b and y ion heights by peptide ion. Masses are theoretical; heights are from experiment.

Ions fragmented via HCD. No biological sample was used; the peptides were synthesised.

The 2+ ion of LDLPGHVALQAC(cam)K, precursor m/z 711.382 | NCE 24
147.1128/859 y1
229.1183/925 b2
307.1435/603 y2
342.2024/622 b3
378.1806/540 y3
463.7475/121 y8++
496.2766/100 b5
506.2391/310 y4
540.7845/999 y10++
597.3266/579 y11++
619.3232/159 y5
633.3355/330 b6
690.3604/517 y6
732.4039/355 b7
789.4287/310 y7
803.4410/207 b8
916.5251/122 b9
983.5091/103 y9
1044.5836/165 b10
1080.5619/339 y10

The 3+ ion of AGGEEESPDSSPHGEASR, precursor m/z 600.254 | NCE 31
129.0659/83 b2
186.0873/112 b3
315.1299/123 b4
333.1881/54 y3
377.1855/67 y7++
444.1725/69 b5
464.2176/173 y9++
519.2521/137 y5
521.7311/100 y10++
570.2574/999 y11++
573.2151/44 b6
613.7734/909 y12++
678.2947/354 y13++
742.8160/387 y14++
753.3638/321 y7
807.3373/51 y15++
840.3959/81 y8
927.4279/72 y9
1139.5076/76 y11

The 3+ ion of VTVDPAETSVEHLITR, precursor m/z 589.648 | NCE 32
175.1190/32 y1
201.1234/283 b2
276.1666/29 y2
320.2005/24 y5++
389.2507/78 y3
415.2187/21 b4
434.2560/14 y7++
502.3347/53 y4
528.2958/88 y9++
592.8171/97 y10++
628.3357/182 y11++
639.3937/138 y5
676.8621/999 y12++
734.3755/341 y13++
768.4363/176 y6
783.9097/110 y14++
834.4336/64 y15++
867.5047/91 y7
954.5367/180 y8
1055.5844/261 y9
1184.6270/159 y10
1255.6641/75 y11
1352.7168/27 y12

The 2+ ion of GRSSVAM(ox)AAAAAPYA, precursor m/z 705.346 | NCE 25
253.1183/75 y2
350.1711/999 y3
388.6896/11 b8++
421.2082/143 y4
424.2082/58 b9++
459.7267/166 b10++
492.2453/19 y5
495.2453/240 b11++
530.7639/95 b12++
558.2994/19 b6
563.2824/6 y6
579.2902/49 b13++
634.3195/6 y7
660.8219/35 b14++
705.3566/509 y8
776.3719/26 b8
847.4091/27 b9
918.4462/64 b10
989.4833/166 b11
1060.5204/897 b12

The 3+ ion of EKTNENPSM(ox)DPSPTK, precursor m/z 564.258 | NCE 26
147.1128/50 y1
248.1605/14 y2
258.1448/22 b2
265.1526/86 y5++
322.6661/13 y6++
345.2133/145 y3
358.6641/32 b6++
396.1838/81 y7++
407.1905/31 b7++
432.2453/60 y4
439.6998/12 y8++
450.7065/51 b8++
473.2354/30 b4
488.2262/999 y9++
524.2242/8 b9++
529.2980/783 y5
545.2477/98 y10++
581.7377/25 b10++
602.2780/99 b5
644.3250/337 y6
673.7801/10 b12++
716.3210/390 b6
717.3143/151 y13++
791.3604/610 y7
878.3924/192 y8
900.4058/38 b8
975.4452/293 y9

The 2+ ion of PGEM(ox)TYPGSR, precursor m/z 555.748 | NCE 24
155.0815/143 b2
175.1190/73 y1
262.1510/6 y2
284.1241/278 b3
319.1725/66 y3
414.1895/40 y7++
416.2252/999 y4
431.1595/242 b4
478.7108/56 y8++
507.2215/46 y9++
532.2072/70 b5
579.2885/300 y5
680.3362/356 y6
695.2705/222 b6
792.3232/10 b7
827.3716/237 y7
936.3768/7 b9
956.4142/111 y8
1013.4357/315 y9

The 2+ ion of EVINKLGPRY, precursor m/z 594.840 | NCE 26
182.0812/60 y1
229.1183/398 b2
342.2024/111 b3
367.2214/42 y6++
424.2429/217 y7++
435.2350/147 y3
456.2453/101 b4
480.7849/857 y8++
492.2565/999 y4
504.3035/285 b9++
530.3191/294 y9++
584.3402/104 b5
605.3406/849 y5
697.4243/310 b6
733.4355/315 y6
754.4457/48 b7
847.4785/684 y7
960.5625/484 y8

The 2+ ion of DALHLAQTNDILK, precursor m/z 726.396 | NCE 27
147.1128/205 y1
187.0713/74 b2
260.1969/274 y2
300.1554/30 b3
373.2809/120 y3
437.2143/660 b4
482.7460/8 b9++
488.3079/31 y4
540.2595/153 b10++
550.2984/488 b5
576.8222/999 y10++
596.8015/36 b11++
602.3508/59 y5
621.3355/221 b6
633.3643/193 y11++
653.3435/7 b12++
668.8828/151 y12++
703.3985/145 y6
749.3940/129 b7
831.4570/179 y7
850.4418/38 b8
902.4942/841 y8
964.4847/26 b9
1015.5782/587 y9
1079.5116/266 b10
1152.6372/159 y10
1192.5957/194 b11
1265.7212/7 y11
1305.6797/116 b12

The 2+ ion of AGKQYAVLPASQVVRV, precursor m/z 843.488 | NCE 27
129.0659/4 b2
257.1608/116 b3
274.1874/50 y2
373.2558/20 y3
385.2194/237 b4
428.2560/5 y8++
472.3242/17 y4
548.2827/172 b5
600.3828/12 y5
619.3198/170 b6
687.4148/33 y6
706.8984/12 b14++
715.4117/12 y13++
718.3882/235 b7
758.4519/28 y7
779.4592/75 y14++
784.9490/37 b15++
807.9699/17 y15++
831.4723/363 b8
855.5047/999 y8
928.5251/12 b9
968.5887/456 y9
999.5622/9 b10
1067.6571/291 y10
1086.5942/5 b11
1138.6942/272 y11
1214.6528/7 b12
1301.7576/240 y12
1313.7212/6 b13
1412.7897/18 b14
1429.8162/97 y13

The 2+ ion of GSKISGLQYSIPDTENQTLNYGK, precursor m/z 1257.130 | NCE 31
204.1343/72 y2
367.1976/184 y3
386.2398/192 b4
473.2718/47 b5
481.2405/209 y4
530.2933/62 b6
594.3246/143 y5
643.3774/129 b7
695.3723/152 y6
771.4359/121 b8
934.4993/60 b9
937.4738/52 y8
1021.5313/119 b10
1134.6154/408 b11
1167.5641/146 y10
1379.6438/999 y12
1492.7278/55 y13
1579.7599/134 y14

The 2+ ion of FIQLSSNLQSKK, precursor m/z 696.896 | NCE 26
147.1128/77 y1
261.1598/389 b2
275.2078/45 y2
362.2398/158 y3
389.2183/802 b3
446.2484/9 y8++
490.2984/86 y4
502.3024/148 b4
502.7904/28 y9++
566.8196/982 y10++
589.3344/60 b5
603.3824/68 y5
623.3617/272 y11++
676.3665/7 b6
717.4254/80 y6
790.4094/18 b7
804.4574/332 y7
891.4894/999 y8
903.4935/50 b8
1004.5735/809 y9
1031.5520/25 b9
1118.5841/18 b10
1132.6321/618 y10
1246.6790/19 b11